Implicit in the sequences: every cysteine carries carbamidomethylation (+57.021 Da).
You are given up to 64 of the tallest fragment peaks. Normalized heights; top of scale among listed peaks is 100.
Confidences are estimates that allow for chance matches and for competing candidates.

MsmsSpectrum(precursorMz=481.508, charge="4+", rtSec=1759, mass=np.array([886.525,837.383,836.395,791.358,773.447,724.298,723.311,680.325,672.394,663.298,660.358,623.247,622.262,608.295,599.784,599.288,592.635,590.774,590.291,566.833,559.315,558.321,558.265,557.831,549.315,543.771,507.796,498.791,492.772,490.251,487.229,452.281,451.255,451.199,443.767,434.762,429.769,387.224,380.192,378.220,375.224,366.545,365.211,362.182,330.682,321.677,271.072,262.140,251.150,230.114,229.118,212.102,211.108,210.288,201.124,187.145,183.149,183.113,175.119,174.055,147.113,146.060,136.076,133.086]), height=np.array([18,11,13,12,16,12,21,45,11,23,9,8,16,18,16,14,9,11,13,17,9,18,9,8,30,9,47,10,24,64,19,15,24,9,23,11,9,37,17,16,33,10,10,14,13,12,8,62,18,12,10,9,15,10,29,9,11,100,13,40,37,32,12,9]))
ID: LPARPHTLQTQW[Trp->Kynurenin]DIDK
ID confidence: probable
Mods: oxidation to kynurenine on W12; Theoretical neutral mass: 1922.0010 Da; Matched intensity: 47%; Bonds covered: 10 of 15; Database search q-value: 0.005; Source protein: Asparaginase (ansA, Q0KAG0); Location: 240-255; Taxon: Cupriavidus necator; Measured neutral mass: 1922.003 Da; Order not shown by the fragments: L1-H6
Interpreted peaks: 147.113 -> y1, 183.149 -> a2, 201.124 -> internal DI-CO, 212.102 -> internal QT-H2O, 229.118 -> internal DI, 230.114 -> internal QT, 262.140 -> y2, 375.224 -> y3, 378.220 -> b7-H2O++, 387.224 -> b7++, 434.762 -> b8-H2O++, 443.767 -> b8++, 490.251 -> y4, 498.791 -> b9-H2O++, 507.796 -> b9++, 549.315 -> b10-H2O++, 558.321 -> b10++, 660.358 -> internal PARPHT, 663.298 -> y5-NH3, 672.394 -> b6, 680.325 -> y5, 773.447 -> b7, 791.358 -> y6-NH3, 886.525 -> b8

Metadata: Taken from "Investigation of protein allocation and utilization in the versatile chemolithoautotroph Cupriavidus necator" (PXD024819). Species sampled: Cupriavidus necator H16. Experimental condition: strain: H16 (DSM 428); genome: GCA_000009285.2; material: whole cells; setting: chemostat steady state; medium: minimal medium, ammonium limitation (fructose carbon source); dilution rate: 0.25 per hour. Proteins were digested with trypsin. Recorded with HCD fragmentation (instrument: Q Exactive HF).